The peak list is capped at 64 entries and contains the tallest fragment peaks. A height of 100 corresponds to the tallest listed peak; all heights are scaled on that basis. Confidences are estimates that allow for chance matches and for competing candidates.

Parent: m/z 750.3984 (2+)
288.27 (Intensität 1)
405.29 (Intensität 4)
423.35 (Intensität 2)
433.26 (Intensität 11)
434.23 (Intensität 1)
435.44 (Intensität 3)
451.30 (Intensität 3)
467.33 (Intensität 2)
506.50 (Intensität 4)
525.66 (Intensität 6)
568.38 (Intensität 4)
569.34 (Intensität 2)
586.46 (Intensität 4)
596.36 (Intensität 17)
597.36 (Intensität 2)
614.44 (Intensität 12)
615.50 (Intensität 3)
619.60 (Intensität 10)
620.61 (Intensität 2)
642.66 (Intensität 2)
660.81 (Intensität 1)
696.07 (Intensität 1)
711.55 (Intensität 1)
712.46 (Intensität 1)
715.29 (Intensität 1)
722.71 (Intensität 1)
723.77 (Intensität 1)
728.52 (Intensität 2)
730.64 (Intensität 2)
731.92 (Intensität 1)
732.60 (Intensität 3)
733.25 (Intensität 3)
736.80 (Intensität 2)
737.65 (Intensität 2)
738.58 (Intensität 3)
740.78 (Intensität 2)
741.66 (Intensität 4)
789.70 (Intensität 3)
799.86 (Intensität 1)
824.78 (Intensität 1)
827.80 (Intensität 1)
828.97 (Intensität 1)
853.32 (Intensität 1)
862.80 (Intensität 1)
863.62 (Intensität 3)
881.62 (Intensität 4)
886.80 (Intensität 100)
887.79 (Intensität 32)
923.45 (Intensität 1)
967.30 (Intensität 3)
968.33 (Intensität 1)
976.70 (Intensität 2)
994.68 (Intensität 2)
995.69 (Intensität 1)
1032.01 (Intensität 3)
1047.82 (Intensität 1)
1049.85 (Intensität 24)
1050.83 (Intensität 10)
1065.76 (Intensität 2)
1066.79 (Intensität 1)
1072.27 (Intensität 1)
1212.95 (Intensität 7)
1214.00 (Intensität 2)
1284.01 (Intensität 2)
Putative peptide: ESAYYPGILAFLR
Estimated confidence: 0.99
Modified residues: none
Calculated mass: 1498.7820 Da
Error: +0.2 ppm
Matched intensity: 79%
Precursor neutral mass: 1498.782 Da
Order taken from the database: E1-A3, F11-R13
Fragment annotation:
b4-H2O: 433.26
b4-H2O M+1: 434.23
y3: 435.44
b4: 451.30
y4: 506.50
y9^2+: 525.66
a5: 586.46
b5-H2O: 596.36
b5: 614.44
b5 M+1: 615.50
y5: 619.60
y5 M+1: 620.61
y6: 732.60
parent-H2O^2+: 741.66
y7: 789.70
b8-H2O: 863.62
b8: 881.62
y8: 886.80
y8 M+1: 887.79
y9: 1049.85
y9 M+1: 1050.83
y10: 1212.95
y10 M+1: 1214.00

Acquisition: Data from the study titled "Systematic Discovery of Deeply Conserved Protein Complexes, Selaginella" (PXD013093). The sample comes from Selaginella moellendorffii. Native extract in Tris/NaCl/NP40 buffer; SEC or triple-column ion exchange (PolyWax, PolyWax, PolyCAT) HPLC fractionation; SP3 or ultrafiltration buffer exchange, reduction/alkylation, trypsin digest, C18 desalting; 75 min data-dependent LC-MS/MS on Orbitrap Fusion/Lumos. Recorded for this sample: run type: fraction series; material: green tissue; extract: native protein extract, size exclusion chromatography; fraction: SEC fraction 23. The proteins were cleaved with trypsin. Recorded on Orbitrap Fusion Lumos. Low-resolution MS/MS; allow 0.5 m/z on fragment masses.